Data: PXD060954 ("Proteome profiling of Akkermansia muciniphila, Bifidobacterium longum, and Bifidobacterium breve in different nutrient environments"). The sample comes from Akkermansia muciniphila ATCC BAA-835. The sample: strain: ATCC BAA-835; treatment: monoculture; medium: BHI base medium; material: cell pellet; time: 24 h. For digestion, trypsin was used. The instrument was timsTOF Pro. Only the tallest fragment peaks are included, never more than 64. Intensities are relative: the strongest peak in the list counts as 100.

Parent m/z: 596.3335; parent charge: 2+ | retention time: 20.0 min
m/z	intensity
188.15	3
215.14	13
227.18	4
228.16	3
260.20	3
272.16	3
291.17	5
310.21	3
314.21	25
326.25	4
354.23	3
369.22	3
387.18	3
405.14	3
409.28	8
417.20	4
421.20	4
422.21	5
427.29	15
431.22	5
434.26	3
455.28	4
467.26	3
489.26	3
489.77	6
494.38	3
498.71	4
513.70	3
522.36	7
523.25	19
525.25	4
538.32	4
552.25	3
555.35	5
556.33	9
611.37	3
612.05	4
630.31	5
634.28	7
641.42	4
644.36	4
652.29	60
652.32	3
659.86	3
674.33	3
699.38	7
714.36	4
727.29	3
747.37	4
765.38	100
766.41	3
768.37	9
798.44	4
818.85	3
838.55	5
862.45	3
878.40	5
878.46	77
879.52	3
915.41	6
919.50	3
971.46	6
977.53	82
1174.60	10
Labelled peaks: 422.21 -> y4 | 523.25 -> y5 +T | 652.29 -> y6 +E | 765.38 -> y7 +L | 878.46 -> y8 +L | 977.53 -> y9 +V | 489.26 -> y9++ | 215.14 -> b2 +TI | 314.21 -> b3 +V | 427.29 -> b4 +L | 634.28 -> y6-H2O | 747.37 -> y7-H2O | 431.22 -> y8-NH3++ | 409.28 -> b4-H2O | 522.36 -> b5-H2O | 455.28 -> internal-VLLE
Plausible peptides:
1. TIVLLETMSGK, 0.99
Elemental formula: C52H94N12O17S; Precursor mass error: -4.7 ppm; Backbone bonds with an ion: 6 of 10; Organism: Akkermansia muciniphila; Residues the ladder does not order: T1-I2, M8-K11